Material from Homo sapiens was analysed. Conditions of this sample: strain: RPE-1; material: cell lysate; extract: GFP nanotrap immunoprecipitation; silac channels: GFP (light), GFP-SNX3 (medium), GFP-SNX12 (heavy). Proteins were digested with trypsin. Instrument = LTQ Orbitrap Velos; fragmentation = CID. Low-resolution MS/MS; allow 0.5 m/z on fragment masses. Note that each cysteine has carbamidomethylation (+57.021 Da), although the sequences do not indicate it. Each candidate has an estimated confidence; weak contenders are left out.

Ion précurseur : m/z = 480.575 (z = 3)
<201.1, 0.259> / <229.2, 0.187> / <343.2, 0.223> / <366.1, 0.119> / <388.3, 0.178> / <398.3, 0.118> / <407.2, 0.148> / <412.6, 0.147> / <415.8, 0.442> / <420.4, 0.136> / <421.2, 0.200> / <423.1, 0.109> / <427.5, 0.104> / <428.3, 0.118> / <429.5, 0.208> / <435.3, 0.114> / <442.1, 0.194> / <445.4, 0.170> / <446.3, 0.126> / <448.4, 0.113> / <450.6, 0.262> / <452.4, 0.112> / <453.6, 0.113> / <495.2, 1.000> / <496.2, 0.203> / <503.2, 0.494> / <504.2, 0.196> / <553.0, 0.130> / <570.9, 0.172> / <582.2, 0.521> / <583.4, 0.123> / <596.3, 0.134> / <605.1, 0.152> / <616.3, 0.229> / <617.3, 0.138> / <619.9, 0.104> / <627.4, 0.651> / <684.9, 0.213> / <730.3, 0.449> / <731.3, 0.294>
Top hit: ADLR(+10)DNYSPGWK(+8), confident
PTMs: a heavy SILAC label on R4 and a heavy SILAC label on K12
Chemical formula: C51[13C]12H92N12[15N]6O20
Calculated monoisotopic mass: 1438.6960 Da
Explained intensity: 33%
Cleavages seen: 6 of 11
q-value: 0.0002
Protein's organism: Homo sapiens
Ion assignments: 398.3 is y3; 495.2 is y4; 496.2 is y4 isotope; 570.9 is y9++; 582.2 is y5; 583.4 is y5 isotope; 627.4 is y10++; 684.9 is y11++